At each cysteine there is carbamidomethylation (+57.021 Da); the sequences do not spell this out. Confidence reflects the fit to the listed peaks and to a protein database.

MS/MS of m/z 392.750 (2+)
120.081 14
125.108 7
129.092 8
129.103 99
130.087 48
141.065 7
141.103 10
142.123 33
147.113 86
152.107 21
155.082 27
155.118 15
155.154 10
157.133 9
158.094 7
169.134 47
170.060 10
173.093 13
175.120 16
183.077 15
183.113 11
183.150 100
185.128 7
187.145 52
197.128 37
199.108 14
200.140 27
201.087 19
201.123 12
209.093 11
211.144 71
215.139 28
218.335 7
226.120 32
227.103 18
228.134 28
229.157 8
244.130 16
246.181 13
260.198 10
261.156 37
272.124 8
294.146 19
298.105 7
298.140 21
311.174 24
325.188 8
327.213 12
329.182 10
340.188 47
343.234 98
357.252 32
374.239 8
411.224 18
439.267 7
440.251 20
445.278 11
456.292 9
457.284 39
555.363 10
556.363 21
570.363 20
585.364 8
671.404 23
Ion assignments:
y1+ +K: 147.113
y2+ +V: 246.181
y3+ +P: 343.234
y5+ +IN: 570.363
y6+ +T: 671.404
b2+ +LT: 215.139
y1-H2O+: 129.103
y1-NH3+: 130.087
y2-NH3+: 229.157
y4-H2O+: 439.267
y4-NH3+: 440.251
b2-H2O+: 197.128
a2+: 187.145
internal-NPV: 311.174
internal-INP: 325.188
internal-TIN: 329.182
Rank 1: LTINPVK - 0.99
Molecular formula: C36H65N9O10
Calculated monoisotopic mass: 783.4854 Da
Matched intensity: 38%
Bond coverage: 5 of 6
Source protein: Methionyl-tRNA formyltransferase (fmt, B4F1L6)
Taxon: Proteus mirabilis
Measured neutral mass: 783.485 Da
Residues the ladder does not order: I3-N4

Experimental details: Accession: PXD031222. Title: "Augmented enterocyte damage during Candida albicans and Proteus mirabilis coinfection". Species in the dataset: Candida albicans and Proteus mirabilis HI4320. Conditions of this sample: strain: HI4320; medium: KBM cell culture medium; treatment: none (unconditioned medium); time: 5 h. The sample was digested using trypsin. Spectra were acquired on Q Exactive HF.